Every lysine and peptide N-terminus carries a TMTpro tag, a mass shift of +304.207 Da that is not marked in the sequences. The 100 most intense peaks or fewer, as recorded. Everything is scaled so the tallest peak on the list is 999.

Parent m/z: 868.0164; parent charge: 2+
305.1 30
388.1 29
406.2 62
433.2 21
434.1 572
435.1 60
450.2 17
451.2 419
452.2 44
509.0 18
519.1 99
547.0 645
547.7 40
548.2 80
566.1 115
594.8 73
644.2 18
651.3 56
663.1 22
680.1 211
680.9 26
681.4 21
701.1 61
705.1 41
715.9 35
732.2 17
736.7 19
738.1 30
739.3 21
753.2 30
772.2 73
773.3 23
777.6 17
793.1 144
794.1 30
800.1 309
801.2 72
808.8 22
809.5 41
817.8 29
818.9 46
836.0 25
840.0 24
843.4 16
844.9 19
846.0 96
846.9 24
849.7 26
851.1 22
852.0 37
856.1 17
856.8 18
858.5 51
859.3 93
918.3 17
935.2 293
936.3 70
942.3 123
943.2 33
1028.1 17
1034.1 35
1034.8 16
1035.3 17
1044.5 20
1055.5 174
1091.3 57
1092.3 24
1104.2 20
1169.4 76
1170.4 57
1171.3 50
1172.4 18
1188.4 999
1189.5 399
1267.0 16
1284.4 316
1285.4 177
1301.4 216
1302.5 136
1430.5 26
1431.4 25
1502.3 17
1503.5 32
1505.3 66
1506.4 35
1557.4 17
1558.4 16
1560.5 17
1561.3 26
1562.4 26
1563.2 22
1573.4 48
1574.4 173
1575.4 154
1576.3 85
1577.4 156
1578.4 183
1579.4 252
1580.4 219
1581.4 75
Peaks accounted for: 451.2 y1, 566.1 y2, 680.1 y3, 793.1 y4, 935.2 y6, 1091.3 y8, 1188.4 y9, 594.8 y9^2, 1301.4 y10, 651.3 y10^2, 434.1 b1, 547.0 b2, 701.1 b4, 800.1 b5, 942.3 b7, 1055.5 b8, 1169.4 b9, 1284.4 b10, 663.1 y3-NH3, 519.1 a2, 772.2 a5, 435.1 b1 M+1, 452.2 y1 M+1, 680.9 y3 M+1, 794.1 y4 M+1, 801.2 b5 M+1, 936.3 y6 M+1, 943.2 b7 M+1, 1092.3 y8 M+1, 1189.5 y9 M+1, 1285.4 b10 M+1, 1302.5 y10 M+1
First choice: ELPGVAALNDK [secure]
Precursor mass error: +0.6 ppm
Backbone bonds with an ion: 9 of 10
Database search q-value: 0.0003

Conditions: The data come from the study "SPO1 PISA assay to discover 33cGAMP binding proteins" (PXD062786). The analysed material came from Bacillus phage SPO1. The sample: material: phage-infected cell lysate; extract: soluble protein after heat treatment (PISA); multiplexed conditions: buffer control, 3′3′-cGAMP 200 µM, 3′3′-cGG 200 µM; heat gradient 48–58 °C. Proteolytic enzyme: trypsin. Fragmentation by CID; spectra measured on Orbitrap Eclipse. Fragments were measured at unit resolution, so match them within 0.5 m/z.